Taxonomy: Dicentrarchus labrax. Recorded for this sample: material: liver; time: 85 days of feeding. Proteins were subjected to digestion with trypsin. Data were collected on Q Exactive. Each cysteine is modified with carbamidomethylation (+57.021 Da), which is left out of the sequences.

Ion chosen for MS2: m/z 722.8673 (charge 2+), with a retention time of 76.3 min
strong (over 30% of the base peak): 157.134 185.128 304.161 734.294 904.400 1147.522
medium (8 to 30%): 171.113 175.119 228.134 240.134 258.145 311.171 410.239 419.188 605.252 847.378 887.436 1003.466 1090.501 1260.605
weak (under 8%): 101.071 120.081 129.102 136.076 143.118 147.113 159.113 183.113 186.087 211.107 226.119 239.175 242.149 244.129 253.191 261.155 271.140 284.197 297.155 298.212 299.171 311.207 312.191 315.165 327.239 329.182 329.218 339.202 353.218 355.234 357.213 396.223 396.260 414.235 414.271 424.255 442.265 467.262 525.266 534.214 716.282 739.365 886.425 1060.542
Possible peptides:
1. AILGSVGIEADDER (99%)
Formula: C60H101N17O24
Explained intensity: 75%
Protein match: Large ribosomal subunit protein P2 (RLA2, E6ZEZ5)
Protein positions: 25-38
Organism: Dicentrarchus labrax
Peak assignments: 143.118 int LG-CO; 157.134 a2; 171.113 int LG; 175.119 y1; 185.128 b2; 226.119 int GSV-H2O; 240.134 int LGS-H2O; 244.129 int GSV; 258.145 int LGS; 284.197 int ILG; 298.212 b3; 304.161 y2; 327.239 a4; 355.234 b4; 357.213 int LGSV; 414.271 a5; 419.188 y3; 424.255 b5-H2O; 442.265 b5; 534.214 y4; 605.252 y5; 716.282 y6-H2O; 734.294 y6; 847.378 y7; 904.400 y8; 1003.466 y9; 1090.501 y10; 1147.522 y11; 1260.605 y12